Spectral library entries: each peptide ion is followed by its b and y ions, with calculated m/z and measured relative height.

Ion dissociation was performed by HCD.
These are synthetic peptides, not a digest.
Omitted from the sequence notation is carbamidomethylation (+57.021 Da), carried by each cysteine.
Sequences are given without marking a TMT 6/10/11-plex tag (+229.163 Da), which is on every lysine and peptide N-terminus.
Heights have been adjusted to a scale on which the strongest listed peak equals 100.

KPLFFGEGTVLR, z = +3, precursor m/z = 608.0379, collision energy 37
[175.119]=62.0 = y1
[288.203]=6.0 = y2
[294.218]=70.0 = b1 2+
[342.744]=10.0 = b2 2+
[387.271]=3.0 = y3
[399.286]=52.0 = b3 2+
[472.820]=57.0 = b4 2+
[488.319]=3.0 = y4
[545.341]=37.0 = y5
[546.354]=33.0 = b5 2+
[574.865]=19.0 = b6 2+
[587.428]=39.0 = b1
[618.343]=3.0 = y11 2+
[639.387]=36.0 = b7 2+
[667.897]=38.0 = b8 2+
[674.383]=11.0 = y6
[718.421]=68.0 = b9 2+
[731.405]=51.0 = y7
[767.955]=17.0 = b10 2+
[824.497]=15.0 = b11 2+
[878.473]=50.0 = y8
[1025.542]=42.0 = y9
[1138.625]=11.0 = y10
[1148.723]=1.0 = b6
[1235.678]=100.0 = y11
[1435.835]=2.0 = b9

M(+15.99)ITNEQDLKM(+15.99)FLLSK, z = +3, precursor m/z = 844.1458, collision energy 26
[376.276]=26.0 = y1
[377.206]=18.0 = b1
[463.308]=21.0 = y2
[490.290]=7.0 = b2
[576.392]=19.0 = y3
[670.922]=13.0 = y7 2+
[689.476]=9.0 = y4
[727.464]=100.0 = y8 2+
[774.429]=29.0 = b9 2+
[836.544]=7.0 = y5
[847.947]=8.0 = b10 2+
[849.007]=17.0 = y10 2+
[913.529]=6.0 = y11 2+
[921.481]=13.0 = b11 2+
[970.550]=19.0 = y12 2+
[978.023]=18.0 = b12 2+
[983.580]=7.0 = y6
[1021.074]=14.0 = y13 2+
[1034.565]=21.0 = b13 2+
[1077.508]=40.0 = b7
[1078.081]=28.0 = b14 2+

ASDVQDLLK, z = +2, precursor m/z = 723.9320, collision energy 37
[301.207]=25.0 = b1
[376.276]=60.0 = y1
[388.239]=12.0 = b2
[489.360]=28.0 = y2
[503.266]=100.0 = b3
[602.335]=22.0 = b4
[602.444]=50.0 = y3
[717.471]=17.0 = y4
[730.393]=18.0 = b5
[845.420]=92.0 = b6
[944.598]=24.0 = y6
[958.504]=34.0 = b7
[1059.625]=6.0 = y7
[1071.588]=18.0 = b8
[1146.657]=12.0 = y8

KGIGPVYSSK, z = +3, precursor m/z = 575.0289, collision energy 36
[294.218]=5.0 = b1 2+
[322.728]=31.0 = b2 2+
[376.276]=35.0 = y1
[379.270]=50.0 = b3 2+
[407.781]=75.0 = b4 2+
[455.266]=4.0 = y6 2+
[456.308]=31.0 = b5 2+
[463.308]=45.0 = y2
[505.842]=90.0 = b6 2+
[550.340]=89.0 = y3
[587.373]=42.0 = b7 2+
[630.889]=26.0 = b8 2+
[644.450]=14.0 = b2
[674.405]=17.0 = b9 2+
[713.403]=100.0 = y4
[757.534]=21.0 = b3
[812.472]=21.0 = y5
[814.555]=20.0 = b4
[909.524]=29.0 = y6
[966.546]=47.0 = y7
[1010.676]=6.0 = b6
[1136.651]=12.0 = y9

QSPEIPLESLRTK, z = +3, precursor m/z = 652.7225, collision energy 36
[358.229]=59.5 = b1
[373.758]=4.8 = y4 2+
[376.276]=47.6 = y1
[417.274]=75.0 = y5 2+
[445.261]=44.0 = b2
[477.323]=31.0 = y2
[481.795]=4.8 = y6 2+
[586.864]=36.9 = y8 2+
[643.406]=56.0 = y9 2+
[671.356]=78.6 = b4
[707.927]=4.8 = y10 2+
[740.422]=11.9 = b11 2+
[756.453]=100.0 = y11 2+
[784.440]=73.8 = b5
[799.969]=97.6 = y12 2+
[833.541]=9.5 = y5
[962.583]=10.7 = y6
[994.577]=6.0 = b7
[1075.667]=6.0 = y7
[1123.620]=16.7 = b8
[1172.720]=66.7 = y8
[1511.899]=6.0 = y11
[1598.932]=3.6 = y12